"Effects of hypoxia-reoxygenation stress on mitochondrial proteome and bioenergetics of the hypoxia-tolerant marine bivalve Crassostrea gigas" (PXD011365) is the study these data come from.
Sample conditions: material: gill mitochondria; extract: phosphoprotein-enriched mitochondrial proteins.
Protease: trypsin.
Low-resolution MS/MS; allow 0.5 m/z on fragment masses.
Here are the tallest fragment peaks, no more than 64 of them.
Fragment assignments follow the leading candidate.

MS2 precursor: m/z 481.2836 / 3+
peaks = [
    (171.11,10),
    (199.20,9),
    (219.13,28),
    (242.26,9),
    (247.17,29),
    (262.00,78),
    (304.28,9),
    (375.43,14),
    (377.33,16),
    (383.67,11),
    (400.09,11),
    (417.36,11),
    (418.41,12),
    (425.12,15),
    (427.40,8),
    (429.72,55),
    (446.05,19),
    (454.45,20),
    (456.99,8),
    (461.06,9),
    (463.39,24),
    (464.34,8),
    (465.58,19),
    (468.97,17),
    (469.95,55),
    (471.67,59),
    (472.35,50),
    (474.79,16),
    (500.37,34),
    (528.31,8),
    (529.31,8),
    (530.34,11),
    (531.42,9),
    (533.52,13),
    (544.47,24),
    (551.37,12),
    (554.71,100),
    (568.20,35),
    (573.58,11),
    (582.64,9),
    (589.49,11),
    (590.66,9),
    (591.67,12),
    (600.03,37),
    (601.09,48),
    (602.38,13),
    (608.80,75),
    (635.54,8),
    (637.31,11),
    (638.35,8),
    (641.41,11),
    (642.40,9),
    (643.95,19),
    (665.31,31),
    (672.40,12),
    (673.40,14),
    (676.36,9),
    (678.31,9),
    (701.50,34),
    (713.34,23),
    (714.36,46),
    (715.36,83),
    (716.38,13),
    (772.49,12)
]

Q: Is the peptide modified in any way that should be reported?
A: The answer is no.

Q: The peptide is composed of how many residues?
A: The peptide has 13 residues.

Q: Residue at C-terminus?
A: R, that is, arginine.

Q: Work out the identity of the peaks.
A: 262.00 -> y2 +SR, 377.33 -> y3 +D, 589.49 -> y5 +LV, 676.36 -> y6 +S, 544.47 -> y10^2, 601.09 -> y11^2 +I, 665.31 -> y12^2 +K, 242.26 -> b2 +LK, 551.37 -> b5 +IPV, 383.67 -> b7^2 +SQ, 427.40 -> b8^2 +S, 533.52 -> b10^2 or b5-18

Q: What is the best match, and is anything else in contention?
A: LKIPVSQSLVDSR
Probability correct: 99%

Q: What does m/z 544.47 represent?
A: Peak at m/z 544.47, assigned y10^2: the last 10 residues (PVSQSLVDSR), charge 2+.

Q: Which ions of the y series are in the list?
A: y2, y3, y5, y6, y10, y11 and y12.